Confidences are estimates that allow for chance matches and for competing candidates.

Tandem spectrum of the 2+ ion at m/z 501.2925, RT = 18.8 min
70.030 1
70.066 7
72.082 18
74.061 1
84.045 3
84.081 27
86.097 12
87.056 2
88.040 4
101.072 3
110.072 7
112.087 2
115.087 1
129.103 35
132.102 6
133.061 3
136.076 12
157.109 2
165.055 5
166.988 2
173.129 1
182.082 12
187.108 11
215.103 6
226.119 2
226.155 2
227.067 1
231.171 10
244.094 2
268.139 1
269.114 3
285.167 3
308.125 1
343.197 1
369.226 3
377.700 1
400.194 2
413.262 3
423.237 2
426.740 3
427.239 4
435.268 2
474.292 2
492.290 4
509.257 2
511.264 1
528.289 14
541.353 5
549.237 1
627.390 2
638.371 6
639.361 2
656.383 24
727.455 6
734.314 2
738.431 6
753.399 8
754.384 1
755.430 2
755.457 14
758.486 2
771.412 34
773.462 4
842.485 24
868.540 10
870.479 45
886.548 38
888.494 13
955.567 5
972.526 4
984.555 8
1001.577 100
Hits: {"DQRKKDVL": "near certain"}
Modifications: none; Matched intensity: 71%; Backbone bonds with an ion: 7 of 7; Protein match: Transcription regulator protein BACH1 (BACH1, O14867); Taxon: Homo sapiens; Precursor neutral mass: 1000.570 Da; Residues whose order the peaks leave open: none
Annotated peaks:
72.08 Imm-V
84.05 Imm-Q-NH3
84.08 Imm-K-NH3
86.10 Imm-L/I
88.04 a1
101.07 Imm-Q
112.09 Imm-R-NH3
132.10 y1
187.11 int DV-CO
215.10 int DV
227.07 b2-NH3
231.17 y2
244.09 b2
285.17 int QR
343.20 int KDV
400.19 b3
413.26 int QRK
426.74 b7-H2O 2+
435.27 y7-NH3 2+
474.29 y4
492.29 p-H2O 2+
511.26 b4-NH3
528.29 b4
541.35 int QRKK
638.37 b5-H2O
639.36 b5-NH3
656.38 b5
753.40 b6-H2O
754.38 b6-NH3
758.49 y6
771.41 b6
842.49 a7
868.54 y7-H2O
870.48 b7
886.55 y7
1001.58 p

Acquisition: The sample comes from Homo sapiens. Sample details: extract: MHC class I immunoprecipitated peptides. No protease step here; the peptides were measured undigested. The instrument used was orbitrap.